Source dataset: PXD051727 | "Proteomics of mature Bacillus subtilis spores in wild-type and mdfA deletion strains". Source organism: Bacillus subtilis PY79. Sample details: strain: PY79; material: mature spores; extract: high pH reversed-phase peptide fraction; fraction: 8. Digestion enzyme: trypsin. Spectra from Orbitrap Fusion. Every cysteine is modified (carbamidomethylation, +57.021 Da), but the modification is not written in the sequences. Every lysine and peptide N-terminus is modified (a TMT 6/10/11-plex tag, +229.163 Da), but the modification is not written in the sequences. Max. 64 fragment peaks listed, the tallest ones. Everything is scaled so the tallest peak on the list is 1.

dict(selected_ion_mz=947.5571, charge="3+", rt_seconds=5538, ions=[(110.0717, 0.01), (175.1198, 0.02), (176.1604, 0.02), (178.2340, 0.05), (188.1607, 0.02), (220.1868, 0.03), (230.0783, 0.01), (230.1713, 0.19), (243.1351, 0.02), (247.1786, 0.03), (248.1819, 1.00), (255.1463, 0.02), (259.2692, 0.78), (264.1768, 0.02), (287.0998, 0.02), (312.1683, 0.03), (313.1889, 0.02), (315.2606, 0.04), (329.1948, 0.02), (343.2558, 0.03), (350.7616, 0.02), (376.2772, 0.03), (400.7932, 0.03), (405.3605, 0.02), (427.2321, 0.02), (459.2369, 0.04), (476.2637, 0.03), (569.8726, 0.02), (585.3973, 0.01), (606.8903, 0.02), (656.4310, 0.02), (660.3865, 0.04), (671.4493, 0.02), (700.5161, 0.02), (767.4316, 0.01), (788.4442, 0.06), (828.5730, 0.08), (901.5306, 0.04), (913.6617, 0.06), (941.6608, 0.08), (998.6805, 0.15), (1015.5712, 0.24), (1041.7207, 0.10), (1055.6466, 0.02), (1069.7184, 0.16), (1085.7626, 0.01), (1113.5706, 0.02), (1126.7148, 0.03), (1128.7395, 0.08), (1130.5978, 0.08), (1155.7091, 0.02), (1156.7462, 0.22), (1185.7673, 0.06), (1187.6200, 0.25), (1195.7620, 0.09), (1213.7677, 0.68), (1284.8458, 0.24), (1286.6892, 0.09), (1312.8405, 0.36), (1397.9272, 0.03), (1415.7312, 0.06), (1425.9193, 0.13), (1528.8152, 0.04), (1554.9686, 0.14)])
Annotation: 175.1198 [y1], 329.1948 [y3], 476.2637 [y4], 660.3865 [y6], 788.4442 [y7], 901.5306 [y8], 1015.5712 [y9], 1130.5978 [y10], 1187.6200 [y11], 1286.6892 [y12], 1415.7312 [y13], 1528.8152 [y14], 343.2558 [b1], 700.5161 [b2], 350.7616 [b2++], 828.5730 [b3], 941.6608 [b4], 998.6805 [b5], 1069.7184 [b6], 1156.7462 [b7], 1213.7677 [b8], 1312.8405 [b9], 1425.9193 [b10], 1554.9686 [b11], 255.1463 [y2-NH3], 312.1683 [y3-NH3], 459.2369 [y4-NH3], 1113.5706 [y10-NH3], 569.8726 [b7-H2O++], 1195.7620 [b8-H2O], 315.2606 [a1], 913.6617 [a4], 1041.7207 [a6], 1284.8458 [a9], 1397.9272 [a10], 230.0783 [internal N(deam)N], 243.1351 [internal LE], 287.0998 [internal GN(deam)N], 313.1889 [internal IQA], 427.2321 [internal NIQA], 656.4310 [internal KQLG], 230.1713 [whole tag]
Proposed sequence: LKQLGASGVLEVGN(deam)NIQAIFGPR
Est. probability: 95%
Modified residues: deamidation on N14
Formula: C122[13C]8H216N32[15N]2O36
Precursor mass error: +5.9 ppm
Intensity explained: 63%
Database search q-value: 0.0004
Neutral mass: 2839.649 Da